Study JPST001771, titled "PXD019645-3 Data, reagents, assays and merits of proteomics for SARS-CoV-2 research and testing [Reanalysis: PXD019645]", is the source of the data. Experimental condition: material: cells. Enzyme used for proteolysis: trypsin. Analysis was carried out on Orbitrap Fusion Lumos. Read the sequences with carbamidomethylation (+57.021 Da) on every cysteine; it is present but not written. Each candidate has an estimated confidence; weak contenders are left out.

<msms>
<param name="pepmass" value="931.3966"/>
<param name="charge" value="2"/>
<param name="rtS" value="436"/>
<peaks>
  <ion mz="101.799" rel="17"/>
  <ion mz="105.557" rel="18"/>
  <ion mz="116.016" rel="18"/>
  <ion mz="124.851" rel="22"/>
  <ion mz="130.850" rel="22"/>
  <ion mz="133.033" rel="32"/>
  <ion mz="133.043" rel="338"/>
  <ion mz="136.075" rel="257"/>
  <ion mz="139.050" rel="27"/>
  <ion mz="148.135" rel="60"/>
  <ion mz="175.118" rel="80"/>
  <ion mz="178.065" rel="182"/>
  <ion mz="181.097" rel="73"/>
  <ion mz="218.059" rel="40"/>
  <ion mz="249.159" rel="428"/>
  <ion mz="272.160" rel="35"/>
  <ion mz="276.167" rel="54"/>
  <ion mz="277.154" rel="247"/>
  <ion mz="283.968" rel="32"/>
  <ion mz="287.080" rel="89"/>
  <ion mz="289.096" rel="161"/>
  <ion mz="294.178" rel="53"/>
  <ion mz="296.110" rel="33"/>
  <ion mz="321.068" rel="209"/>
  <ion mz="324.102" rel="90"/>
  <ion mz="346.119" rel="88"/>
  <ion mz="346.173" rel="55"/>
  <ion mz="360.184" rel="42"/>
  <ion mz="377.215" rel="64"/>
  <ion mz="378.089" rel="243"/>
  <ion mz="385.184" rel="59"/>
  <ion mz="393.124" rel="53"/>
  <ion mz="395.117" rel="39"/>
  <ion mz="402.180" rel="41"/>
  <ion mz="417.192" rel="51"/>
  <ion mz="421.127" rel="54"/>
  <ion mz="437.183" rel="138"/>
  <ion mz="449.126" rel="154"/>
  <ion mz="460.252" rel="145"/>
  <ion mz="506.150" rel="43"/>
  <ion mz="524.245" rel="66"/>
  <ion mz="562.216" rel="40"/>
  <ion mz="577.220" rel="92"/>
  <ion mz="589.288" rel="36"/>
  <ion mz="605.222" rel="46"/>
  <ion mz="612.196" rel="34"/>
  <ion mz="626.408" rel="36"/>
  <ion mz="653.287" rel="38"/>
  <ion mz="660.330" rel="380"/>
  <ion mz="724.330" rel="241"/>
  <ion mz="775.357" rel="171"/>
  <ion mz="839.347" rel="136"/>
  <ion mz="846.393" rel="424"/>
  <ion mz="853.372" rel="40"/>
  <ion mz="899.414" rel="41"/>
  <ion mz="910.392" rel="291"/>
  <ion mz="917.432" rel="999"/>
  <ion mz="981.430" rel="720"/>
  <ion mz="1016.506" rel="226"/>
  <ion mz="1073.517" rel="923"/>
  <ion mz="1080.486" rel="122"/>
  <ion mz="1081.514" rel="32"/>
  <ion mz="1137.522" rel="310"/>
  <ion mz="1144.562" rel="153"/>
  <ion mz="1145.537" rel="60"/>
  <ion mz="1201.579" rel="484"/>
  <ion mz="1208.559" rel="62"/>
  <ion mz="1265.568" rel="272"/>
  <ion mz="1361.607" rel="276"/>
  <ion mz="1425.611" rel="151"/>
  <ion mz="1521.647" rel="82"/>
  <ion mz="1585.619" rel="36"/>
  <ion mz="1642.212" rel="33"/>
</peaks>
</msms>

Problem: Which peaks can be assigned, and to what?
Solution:
175.12	y1
276.17	y2
377.22	y3
524.25	y4
653.29	y5
724.33	y6
839.35	y7
910.39	y8
981.43	y9
1080.49	y10
1137.52	y11
1208.56	y12
1265.57	y13
1425.61	y14
1585.62	y15
277.15	b2
437.18	b3
360.18	y3-NH3
460.25	y4-CH4SO
589.29	y5-CH4SO
660.33	y6-CH4SO
775.36	y7-CH4SO
846.39	y8-CH4SO
917.43	y9-CH4SO
1073.52	y11-CH4SO
1144.56	y12-CH4SO
1201.58	y13-CH4SO
1361.61	y14-CH4SO
1521.65	y15-CH4SO
249.16	a2
289.10	int CGA
346.12	int CGAG
378.09	int CCG
449.13	int CCGA
133.04	immonium C(cam)
136.08	immonium Y

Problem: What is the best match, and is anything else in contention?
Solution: IYCCGAGVAADAEM[Oxidation]TTR
Confidence: confident